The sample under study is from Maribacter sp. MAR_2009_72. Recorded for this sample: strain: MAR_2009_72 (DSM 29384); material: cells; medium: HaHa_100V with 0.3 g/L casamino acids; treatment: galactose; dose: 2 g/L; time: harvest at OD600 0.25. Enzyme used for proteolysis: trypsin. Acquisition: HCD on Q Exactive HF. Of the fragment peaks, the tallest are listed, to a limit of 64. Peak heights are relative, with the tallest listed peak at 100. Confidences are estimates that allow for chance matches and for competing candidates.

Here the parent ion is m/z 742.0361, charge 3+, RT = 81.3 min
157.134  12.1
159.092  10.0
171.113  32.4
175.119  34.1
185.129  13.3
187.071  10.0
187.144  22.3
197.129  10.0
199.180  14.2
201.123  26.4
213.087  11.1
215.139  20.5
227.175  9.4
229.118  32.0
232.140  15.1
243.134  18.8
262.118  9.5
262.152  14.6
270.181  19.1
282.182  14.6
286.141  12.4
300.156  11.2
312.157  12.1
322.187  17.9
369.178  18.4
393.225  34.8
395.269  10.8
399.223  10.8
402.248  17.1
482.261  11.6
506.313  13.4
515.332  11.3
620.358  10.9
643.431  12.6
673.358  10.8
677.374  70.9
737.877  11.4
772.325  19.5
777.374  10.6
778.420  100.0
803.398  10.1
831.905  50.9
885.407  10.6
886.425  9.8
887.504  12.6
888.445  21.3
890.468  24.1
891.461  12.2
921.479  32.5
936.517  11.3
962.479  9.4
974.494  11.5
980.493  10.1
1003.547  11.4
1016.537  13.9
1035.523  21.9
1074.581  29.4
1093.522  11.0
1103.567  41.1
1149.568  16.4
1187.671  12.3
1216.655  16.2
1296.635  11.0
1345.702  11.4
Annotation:
m/z 171.113: b2
m/z 175.119: y1
m/z 270.181: b3
m/z 300.156: int(IEG)
m/z 322.187: y2
m/z 393.225: y3
m/z 399.223: b4
m/z 482.261: b5-H2O
m/z 506.313: y4
m/z 620.358: y5
m/z 677.374: y6
m/z 778.420: y7
m/z 921.479: y8
m/z 1035.523: y9
m/z 1149.568: y10
m/z 1296.635: y11
What it could be:
- GIVETIEGEFNNE(+14.02)TGNIAFR	highly likely, 90%
Modified residues: methylation on E13
Theoretical neutral mass: 2223.0808 Da
Backbone bonds with an ion: 14 of 19
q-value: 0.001
Protein: Membrane fusion protein, multidrug efflux system (SAMN05192540_0977, A0A1H4KM39)
Measured neutral mass: 2223.086 Da
Order not fixed by the main ion series: G1-I2, T5-E9